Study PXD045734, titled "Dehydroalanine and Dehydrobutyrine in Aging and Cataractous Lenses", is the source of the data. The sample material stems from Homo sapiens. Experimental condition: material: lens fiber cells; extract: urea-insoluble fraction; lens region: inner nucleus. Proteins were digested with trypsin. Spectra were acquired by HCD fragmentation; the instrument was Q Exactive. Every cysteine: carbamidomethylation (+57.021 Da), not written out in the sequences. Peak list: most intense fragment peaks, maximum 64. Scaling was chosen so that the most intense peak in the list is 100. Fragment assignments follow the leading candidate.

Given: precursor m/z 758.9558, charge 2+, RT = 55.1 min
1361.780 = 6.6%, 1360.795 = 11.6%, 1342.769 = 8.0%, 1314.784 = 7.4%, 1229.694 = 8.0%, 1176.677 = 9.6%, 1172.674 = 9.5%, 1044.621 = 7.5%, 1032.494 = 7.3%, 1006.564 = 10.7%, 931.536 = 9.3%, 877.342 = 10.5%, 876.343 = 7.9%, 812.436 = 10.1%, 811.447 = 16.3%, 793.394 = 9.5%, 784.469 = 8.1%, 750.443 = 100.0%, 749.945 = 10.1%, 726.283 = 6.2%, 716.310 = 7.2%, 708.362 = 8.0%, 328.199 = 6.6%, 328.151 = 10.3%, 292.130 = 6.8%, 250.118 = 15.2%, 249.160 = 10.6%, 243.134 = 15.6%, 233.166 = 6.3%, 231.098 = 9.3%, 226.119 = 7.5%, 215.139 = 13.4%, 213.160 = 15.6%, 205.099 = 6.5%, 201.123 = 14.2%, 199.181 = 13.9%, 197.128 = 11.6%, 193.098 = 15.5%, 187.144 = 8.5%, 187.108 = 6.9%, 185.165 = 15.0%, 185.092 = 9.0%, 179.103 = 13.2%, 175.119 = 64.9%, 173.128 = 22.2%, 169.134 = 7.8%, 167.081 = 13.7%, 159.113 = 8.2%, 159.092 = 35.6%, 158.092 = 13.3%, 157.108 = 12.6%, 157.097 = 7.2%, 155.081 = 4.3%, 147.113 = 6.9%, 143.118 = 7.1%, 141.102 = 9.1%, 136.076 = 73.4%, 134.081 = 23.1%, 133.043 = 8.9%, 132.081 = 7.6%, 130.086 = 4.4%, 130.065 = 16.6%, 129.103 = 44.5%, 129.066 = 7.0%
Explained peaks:
- y1 +R, 175.119
- y9, 1006.564
- y11 +GI, 1176.677
- y13 +AL, 1360.795
- b8, 784.469
- b9 +F, 931.536
- b10 +L, 1044.621
- b11 +Q, 1172.674
- b12 +G, 1229.694
- b13 +L, 1342.769
- y1-18, 157.108
- y1-17, 158.092
- y3-17, 328.199
- a13, 1314.784
- precursor-18^2+, 749.945
- precursor-17^2+, 750.443
Sequences that fit:
#1 RALGISSVFLQGLR: 0.99
Modified residues: none; Theoretical neutral mass: 1515.8885 Da; Matched intensity: 32%; Bond coverage: 9 of 13; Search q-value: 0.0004; Source protein: Phakinin (BFSP2, Q13515); Organism: Homo sapiens; Neutral mass: 1515.897 Da